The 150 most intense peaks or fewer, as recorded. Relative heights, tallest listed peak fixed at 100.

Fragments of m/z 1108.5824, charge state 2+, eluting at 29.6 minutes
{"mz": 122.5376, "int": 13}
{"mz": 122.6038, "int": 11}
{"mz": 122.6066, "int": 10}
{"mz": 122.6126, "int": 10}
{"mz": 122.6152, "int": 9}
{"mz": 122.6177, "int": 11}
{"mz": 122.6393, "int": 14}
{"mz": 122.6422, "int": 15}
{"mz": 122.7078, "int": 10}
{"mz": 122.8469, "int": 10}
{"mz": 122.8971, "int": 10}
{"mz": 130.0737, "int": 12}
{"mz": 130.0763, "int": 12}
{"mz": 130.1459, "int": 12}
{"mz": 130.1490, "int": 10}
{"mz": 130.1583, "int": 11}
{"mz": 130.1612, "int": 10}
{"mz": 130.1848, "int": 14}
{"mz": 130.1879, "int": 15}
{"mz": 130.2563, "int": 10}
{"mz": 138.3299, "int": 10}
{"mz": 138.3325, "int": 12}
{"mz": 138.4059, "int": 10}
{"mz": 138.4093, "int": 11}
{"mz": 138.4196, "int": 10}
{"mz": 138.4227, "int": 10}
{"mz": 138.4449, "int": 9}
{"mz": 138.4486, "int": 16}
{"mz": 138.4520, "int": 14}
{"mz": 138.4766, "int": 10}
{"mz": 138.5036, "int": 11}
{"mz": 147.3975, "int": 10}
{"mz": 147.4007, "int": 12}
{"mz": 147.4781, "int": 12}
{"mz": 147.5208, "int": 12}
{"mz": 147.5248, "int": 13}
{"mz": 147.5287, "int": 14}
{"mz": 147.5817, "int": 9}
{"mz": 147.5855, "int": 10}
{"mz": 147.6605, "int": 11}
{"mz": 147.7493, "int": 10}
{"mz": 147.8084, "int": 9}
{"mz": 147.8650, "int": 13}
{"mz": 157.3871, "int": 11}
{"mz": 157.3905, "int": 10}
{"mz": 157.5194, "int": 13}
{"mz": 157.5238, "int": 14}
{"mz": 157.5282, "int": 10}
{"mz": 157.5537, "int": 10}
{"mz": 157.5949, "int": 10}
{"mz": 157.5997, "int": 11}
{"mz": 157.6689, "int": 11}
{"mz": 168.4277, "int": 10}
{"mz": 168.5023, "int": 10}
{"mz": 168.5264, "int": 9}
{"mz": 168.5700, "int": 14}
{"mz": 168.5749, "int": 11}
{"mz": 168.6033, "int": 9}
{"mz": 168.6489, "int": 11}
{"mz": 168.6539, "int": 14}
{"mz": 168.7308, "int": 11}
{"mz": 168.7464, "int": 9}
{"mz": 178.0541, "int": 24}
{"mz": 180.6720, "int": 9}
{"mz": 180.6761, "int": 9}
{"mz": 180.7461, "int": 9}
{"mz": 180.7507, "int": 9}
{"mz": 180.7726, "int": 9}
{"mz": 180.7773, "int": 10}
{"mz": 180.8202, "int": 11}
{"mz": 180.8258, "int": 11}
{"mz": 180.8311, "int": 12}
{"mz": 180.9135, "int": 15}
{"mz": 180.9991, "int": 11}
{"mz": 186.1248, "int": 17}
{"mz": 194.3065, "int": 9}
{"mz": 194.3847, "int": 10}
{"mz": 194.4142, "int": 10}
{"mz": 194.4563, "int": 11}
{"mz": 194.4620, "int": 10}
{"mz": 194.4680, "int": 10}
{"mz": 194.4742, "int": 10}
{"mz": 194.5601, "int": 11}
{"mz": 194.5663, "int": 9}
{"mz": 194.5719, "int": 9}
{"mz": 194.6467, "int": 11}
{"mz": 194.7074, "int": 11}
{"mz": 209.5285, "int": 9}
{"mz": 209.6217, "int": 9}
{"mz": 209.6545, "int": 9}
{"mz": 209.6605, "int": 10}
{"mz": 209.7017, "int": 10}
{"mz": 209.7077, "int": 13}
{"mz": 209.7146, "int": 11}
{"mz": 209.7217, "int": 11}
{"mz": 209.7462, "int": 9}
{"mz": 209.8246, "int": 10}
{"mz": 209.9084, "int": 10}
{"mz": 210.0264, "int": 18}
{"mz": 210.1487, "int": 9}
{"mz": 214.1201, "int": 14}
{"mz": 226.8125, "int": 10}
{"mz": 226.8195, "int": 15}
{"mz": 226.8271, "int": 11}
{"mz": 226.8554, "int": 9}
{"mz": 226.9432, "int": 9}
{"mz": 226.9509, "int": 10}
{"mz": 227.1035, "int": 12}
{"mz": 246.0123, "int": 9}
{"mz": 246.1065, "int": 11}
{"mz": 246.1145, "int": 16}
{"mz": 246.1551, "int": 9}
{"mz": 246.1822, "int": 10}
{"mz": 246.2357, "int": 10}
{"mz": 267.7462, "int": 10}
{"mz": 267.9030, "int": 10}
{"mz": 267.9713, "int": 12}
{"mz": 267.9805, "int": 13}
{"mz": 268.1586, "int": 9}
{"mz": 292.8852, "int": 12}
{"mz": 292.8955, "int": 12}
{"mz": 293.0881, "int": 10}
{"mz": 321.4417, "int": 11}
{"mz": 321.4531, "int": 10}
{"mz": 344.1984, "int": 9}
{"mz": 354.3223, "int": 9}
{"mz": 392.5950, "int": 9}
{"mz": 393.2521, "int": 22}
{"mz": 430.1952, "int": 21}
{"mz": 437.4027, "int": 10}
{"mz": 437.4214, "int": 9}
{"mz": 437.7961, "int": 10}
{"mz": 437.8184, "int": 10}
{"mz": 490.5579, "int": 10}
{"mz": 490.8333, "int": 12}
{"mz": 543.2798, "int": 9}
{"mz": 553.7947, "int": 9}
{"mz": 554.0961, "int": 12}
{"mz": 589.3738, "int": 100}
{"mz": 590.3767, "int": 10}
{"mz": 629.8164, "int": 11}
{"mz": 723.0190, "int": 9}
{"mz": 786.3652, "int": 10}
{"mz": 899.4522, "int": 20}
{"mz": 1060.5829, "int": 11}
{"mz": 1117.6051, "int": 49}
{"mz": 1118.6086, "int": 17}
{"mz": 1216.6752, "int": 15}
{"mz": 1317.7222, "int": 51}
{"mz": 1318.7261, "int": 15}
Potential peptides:
1. NVTDIENITVGSNNGVPVFVK (confident)
Chemical formula: C97H158N26O33 | Mass error: +0.8 ppm | Cleavages seen: 11 of 20 | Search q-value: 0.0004 | Protein: Cobalt-zinc-cadmium resistance protein CzcA (czcA, Q1Q4X2) | Protein positions: 237-257 | Stretches of unproven order: N1-V2, T3-D4, E6-N7, S12-V16, P17-V18, V20-K21
Fragment annotation:
| m/z | ion |
|---|---|
| 246.1822 | y2+ |
| 393.2521 | y3+ |
| 589.3738 | y5+ |
| 1060.5829 | y10+ |
| 1117.6051 | y11+ |
| 1216.6752 | y12+ |
| 1317.7222 | y13+ |
| 214.1201 | b2+ |
| 430.1952 | b4+ |
| 543.2798 | b5+ |
| 786.3652 | b7+ |
| 899.4522 | b8+ |
| 186.1248 | a2+ |
| 344.1984 | PVF internal |
| 590.3767 | y5+ M+1 |
| 1118.6086 | y11+ M+1 |
| 1318.7261 | y13+ M+1 |

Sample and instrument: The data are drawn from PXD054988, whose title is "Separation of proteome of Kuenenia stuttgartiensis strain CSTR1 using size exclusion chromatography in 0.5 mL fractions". The sample comes from Candidatus Kuenenia stuttgartensis. Sample details: run type: fraction series; strain: CSTR1; material: cell extract; extract: size exclusion fraction F4 (0.5 mL); fraction: F4. The protein sample was treated with trypsin for digestion. The spectra come from Orbitrap Fusion, and fragmentation was by HCD.